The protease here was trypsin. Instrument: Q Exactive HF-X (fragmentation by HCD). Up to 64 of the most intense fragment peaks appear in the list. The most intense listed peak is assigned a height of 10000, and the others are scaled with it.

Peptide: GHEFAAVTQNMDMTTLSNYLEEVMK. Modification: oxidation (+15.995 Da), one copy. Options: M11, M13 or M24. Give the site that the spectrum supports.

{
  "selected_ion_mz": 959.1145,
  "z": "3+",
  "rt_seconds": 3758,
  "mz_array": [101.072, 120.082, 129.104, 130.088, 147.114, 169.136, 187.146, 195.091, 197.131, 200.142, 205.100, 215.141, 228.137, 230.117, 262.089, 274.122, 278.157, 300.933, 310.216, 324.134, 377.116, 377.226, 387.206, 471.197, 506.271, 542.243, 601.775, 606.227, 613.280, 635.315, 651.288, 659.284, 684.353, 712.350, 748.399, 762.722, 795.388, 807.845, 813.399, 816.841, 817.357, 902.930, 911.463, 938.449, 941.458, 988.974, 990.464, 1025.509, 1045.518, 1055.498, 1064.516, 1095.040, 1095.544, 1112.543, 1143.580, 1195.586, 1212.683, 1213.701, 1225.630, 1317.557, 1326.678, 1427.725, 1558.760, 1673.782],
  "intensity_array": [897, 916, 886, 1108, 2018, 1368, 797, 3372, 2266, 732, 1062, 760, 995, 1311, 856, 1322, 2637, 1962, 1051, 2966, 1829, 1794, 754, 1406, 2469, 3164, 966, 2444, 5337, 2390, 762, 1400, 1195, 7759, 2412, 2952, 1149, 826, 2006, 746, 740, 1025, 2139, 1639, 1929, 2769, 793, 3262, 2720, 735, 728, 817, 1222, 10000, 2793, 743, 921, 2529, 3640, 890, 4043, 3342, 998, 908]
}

Modification at M11 explains b11++ at 601.775, b12++ at 659.284 and y13 at 1558.760; modification at M13 does not. Putting the modification on M11 matches y9 at 1112.543, y10 at 1225.630 and y11 at 1326.678; putting it on M24 does not. The modification lies on M11, hence GHEFAAVTQNM[+15.9949]DMTTLSNYLEEVMK.

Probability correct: 99%
Fragment ions:
* 101.072 = immonium Q
* 120.082 = immonium F
* 129.104 = y1-H2O
* 130.088 = y1-NH3
* 147.114 = y1
* 187.146 = internal TL-CO
* 195.091 = b2
* 197.131 = internal TL-H2O
* 215.141 = internal TL
* 230.117 = internal TQ
* 262.089 = internal NM[+15.9949]
* 278.157 = y2
* 324.134 = b3
* 377.116 = internal NM[+15.9949]D
* 377.226 = y3
* 506.271 = y4
* 542.243 = b5
* 601.775 = b11++
* 613.280 = b6
* 635.315 = y5
* 659.284 = b12++
* 684.353 = a7
* 712.350 = b7
* 748.399 = y6
* 795.388 = b8-H2O
* 813.399 = b8
* 911.463 = y7
* 941.458 = b9
* 1025.509 = y8
* 1055.498 = b10
* 1112.543 = y9
* 1225.630 = y10
* 1317.557 = b12
* 1326.678 = y11
* 1427.725 = y12
* 1558.760 = y13
* 1673.782 = y14